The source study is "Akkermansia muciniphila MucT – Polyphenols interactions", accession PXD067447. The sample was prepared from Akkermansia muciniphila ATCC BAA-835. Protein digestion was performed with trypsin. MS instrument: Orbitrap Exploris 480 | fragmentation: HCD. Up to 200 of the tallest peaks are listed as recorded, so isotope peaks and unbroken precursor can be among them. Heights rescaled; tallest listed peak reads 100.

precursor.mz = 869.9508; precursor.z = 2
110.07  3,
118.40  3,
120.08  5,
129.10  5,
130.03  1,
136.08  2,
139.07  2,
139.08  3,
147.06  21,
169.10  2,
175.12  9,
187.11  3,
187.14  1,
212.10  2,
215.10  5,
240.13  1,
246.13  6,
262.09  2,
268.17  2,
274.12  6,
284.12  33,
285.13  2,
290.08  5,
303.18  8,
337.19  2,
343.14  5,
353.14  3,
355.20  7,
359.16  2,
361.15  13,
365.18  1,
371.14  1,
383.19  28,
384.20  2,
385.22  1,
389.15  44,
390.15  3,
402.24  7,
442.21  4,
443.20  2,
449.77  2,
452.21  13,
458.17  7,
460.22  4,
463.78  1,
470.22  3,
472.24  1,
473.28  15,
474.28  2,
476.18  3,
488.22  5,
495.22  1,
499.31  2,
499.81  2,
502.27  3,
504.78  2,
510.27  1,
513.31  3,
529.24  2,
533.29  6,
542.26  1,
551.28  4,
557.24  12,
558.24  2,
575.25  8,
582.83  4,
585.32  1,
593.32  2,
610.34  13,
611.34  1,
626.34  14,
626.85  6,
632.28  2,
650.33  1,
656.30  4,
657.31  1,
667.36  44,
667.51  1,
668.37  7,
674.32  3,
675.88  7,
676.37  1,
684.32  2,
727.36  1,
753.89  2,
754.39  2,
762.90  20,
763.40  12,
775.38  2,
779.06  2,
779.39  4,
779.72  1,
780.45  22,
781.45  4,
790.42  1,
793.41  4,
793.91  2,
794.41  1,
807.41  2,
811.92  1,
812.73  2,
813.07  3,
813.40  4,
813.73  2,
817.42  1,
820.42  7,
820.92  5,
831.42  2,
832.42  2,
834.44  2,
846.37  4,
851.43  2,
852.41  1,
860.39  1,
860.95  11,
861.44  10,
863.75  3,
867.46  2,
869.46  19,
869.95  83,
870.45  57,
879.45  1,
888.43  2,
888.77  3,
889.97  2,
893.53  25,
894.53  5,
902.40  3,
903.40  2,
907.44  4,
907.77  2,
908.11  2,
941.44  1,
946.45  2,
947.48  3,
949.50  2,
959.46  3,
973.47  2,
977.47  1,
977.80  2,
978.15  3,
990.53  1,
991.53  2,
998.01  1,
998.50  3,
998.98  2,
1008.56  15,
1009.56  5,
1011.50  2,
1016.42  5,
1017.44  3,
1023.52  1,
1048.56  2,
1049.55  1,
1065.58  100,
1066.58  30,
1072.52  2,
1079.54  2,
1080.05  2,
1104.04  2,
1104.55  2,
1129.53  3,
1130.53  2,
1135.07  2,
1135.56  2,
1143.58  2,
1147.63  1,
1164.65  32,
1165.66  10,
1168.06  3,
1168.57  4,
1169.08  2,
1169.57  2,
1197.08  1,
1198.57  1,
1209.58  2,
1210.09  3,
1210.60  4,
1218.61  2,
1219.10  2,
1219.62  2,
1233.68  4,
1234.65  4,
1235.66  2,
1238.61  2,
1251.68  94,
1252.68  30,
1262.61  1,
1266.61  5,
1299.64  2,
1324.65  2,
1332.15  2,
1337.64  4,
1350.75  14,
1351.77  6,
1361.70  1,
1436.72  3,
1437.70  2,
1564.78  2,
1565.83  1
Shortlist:
#1 VDC[Propionamide]VSVGDLLGHAVQR, high
Formula: C73H123N23O24S; Mass error: +2.2 ppm; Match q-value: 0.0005; Source protein: Ribose-phosphate pyrophosphokinase (prs, B2UL20); Location: 281-296; Protein's organism: Akkermansia muciniphila; Observed mass: 1737.887 Da
Fragment matches: 175.12 y1 | 303.18 y2 | 402.24 y3 | 473.28 y4 | 610.34 y5 | 667.36 y6 | 780.45 y7 | 893.53 y8 | 1008.56 y9 | 504.78 y9++ | 1065.58 y10 | 533.29 y10++ | 1164.65 y11 | 582.83 y11++ | 1251.68 y12 | 626.34 y12++ | 1350.75 y13 | 675.88 y13++ | 762.90 y14++ | 820.42 y15++ | 215.10 b2 | 389.15 b3 | 488.22 b4 | 575.25 b5 | 674.32 b6 | 846.37 b8 | 1266.61 b12 | 1337.64 b13 | 1436.72 b14 | 1564.78 b15 | 385.22 y3-NH3 | 593.32 y5-NH3 | 650.33 y6-NH3 | 991.53 y9-NH3 | 1048.56 y10-NH3 | 1147.63 y11-NH3 | 1233.68 y12-H2O | 1234.65 y12-NH3 | 753.89 y14-H2O++ | 754.39 y14-NH3++ | 371.14 b3-H2O | 557.24 b5-H2O | 656.30 b6-H2O | 941.44 b9-H2O | 187.11 a2 | 361.15 a3 | 460.22 a4 | 1238.61 a12 | 860.95 p-H2O++ | 869.95 p++ | 246.13 internal C[Propionamide]V-CO | 262.09 internal DC[Propionamide]-CO | 274.12 internal C[Propionamide]V | 290.08 internal DC[Propionamide] | 359.16 internal SVGD | 476.18 internal DC[Propionamide]VS | 110.07 imm(H) | 390.15 b3 13C | 474.28 y4 13C | 558.24 b5-H2O 13C | 626.85 y12++ 13C | 657.31 b6-H2O 13C | 668.37 y6 13C | 763.40 y14++ 13C | 781.45 y7 13C | 820.92 y15++ 13C | 861.44 p-H2O++ 13C | 870.45 p++ 13C | 894.53 y8 13C | 1009.56 y9 13C | 1049.55 y10-NH3 13C | 1066.58 y10 13C | 1165.66 y11 13C | 1235.66 y12-NH3 13C | 1252.68 y12 13C